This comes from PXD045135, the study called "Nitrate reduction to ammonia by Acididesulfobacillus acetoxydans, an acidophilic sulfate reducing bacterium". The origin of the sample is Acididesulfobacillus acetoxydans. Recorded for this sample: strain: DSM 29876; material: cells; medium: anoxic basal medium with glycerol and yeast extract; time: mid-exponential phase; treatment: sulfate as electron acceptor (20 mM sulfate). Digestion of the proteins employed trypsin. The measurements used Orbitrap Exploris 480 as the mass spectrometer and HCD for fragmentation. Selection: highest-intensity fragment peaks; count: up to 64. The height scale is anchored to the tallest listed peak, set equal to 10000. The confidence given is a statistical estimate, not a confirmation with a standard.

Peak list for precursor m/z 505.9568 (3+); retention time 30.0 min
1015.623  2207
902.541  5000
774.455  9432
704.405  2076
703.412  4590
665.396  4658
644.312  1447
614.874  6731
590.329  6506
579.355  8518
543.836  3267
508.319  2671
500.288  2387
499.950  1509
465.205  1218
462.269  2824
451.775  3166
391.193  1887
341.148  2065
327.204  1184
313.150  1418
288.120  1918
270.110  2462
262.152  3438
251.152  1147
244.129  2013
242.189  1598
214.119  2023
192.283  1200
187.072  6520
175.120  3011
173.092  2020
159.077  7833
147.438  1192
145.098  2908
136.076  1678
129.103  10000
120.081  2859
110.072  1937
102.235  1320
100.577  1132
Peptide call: DATAAALKAIQSTVR
Reliability: high
Modified residues: none | Explained intensity: 74% | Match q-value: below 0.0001 | Protein match: CoB--CoM heterodisulfide reductase iron-sulfur subunit A 2 (DEACI_0456, A0A8S0XUX4) | Neutral mass: 1514.849 Da | Residues whose order the peaks leave open: D1-A2, S12-V14
Marked peaks: 175.120 (y1 +R), 462.269 (y4 +STV), 590.329 (y5 +Q), 703.412 (y6 +I), 774.455 (y7 +A), 902.541 (y8 +K), 451.775 (y8++), 1015.623 (y9 +L), 508.319 (y9++), 543.836 (y10++ +A), 579.355 (y11++ +A), 614.874 (y12++ +A), 665.396 (y13++ +T), 187.072 (b2 +DA), 288.120 (b3 +T), 270.110 (b3-H2O), 341.148 (b4-H2O), 159.077 (a2), 499.950 (precursor-H2O+++), 145.098 (internal AT-CO), 173.092 (internal AT), 214.119 (internal AAA), 242.189 (internal LK), 244.129 (internal ATA), 327.204 (internal AAAL), 500.288 (precursor-H2O+++ M+1)